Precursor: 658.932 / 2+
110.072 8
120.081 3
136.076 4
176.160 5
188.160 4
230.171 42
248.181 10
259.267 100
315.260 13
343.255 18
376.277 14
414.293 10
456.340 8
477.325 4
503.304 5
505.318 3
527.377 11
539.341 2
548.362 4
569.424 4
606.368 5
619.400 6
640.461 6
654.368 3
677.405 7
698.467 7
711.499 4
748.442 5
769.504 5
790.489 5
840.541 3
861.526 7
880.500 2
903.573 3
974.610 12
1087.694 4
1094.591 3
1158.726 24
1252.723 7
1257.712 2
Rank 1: (tmt)-IALIATEK(tmt) 99%
Chemical formula: C55[13C]8H111N11[15N]2O16
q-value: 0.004
From protein: Spore coat protein SA (cotSA, P46915)
Protein positions: 3-10
Taxon: Bacillus subtilis
Order taken from the database: none
Annotation: 376.28 = y1, 505.32 = y2, 606.37 = y3, 677.41 = y4, 790.49 = y5, 903.57 = y6, 974.61 = y7, 343.26 = b1, 414.29 = b2, 527.38 = b3, 640.46 = b4, 711.50 = b5, 315.26 = a1, 230.17 = intact tag
Probably mixed in: (tmt)-LILEAATK(tmt) (2+, m/z 658.93): 456.34 = b2, 477.33 = y2, 548.36 = y3, 569.42 = b3, 619.40 = y4, 698.47 = b4, 748.44 = y5, 769.50 = b5, 840.54 = b6, 861.53 = y6

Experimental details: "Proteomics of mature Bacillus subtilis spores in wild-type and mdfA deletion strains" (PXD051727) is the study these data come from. Origin (species): Bacillus subtilis PY79. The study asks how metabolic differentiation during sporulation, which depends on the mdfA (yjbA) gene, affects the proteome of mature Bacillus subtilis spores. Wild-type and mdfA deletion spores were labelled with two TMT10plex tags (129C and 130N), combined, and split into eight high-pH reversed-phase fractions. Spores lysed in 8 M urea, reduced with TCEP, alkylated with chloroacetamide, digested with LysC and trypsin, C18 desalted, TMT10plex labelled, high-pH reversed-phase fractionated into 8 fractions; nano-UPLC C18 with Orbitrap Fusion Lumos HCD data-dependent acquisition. Recorded for this sample: strain: PY79; material: mature spores; extract: high pH reversed-phase peptide fraction; fraction: 6. Cleaved with trypsin.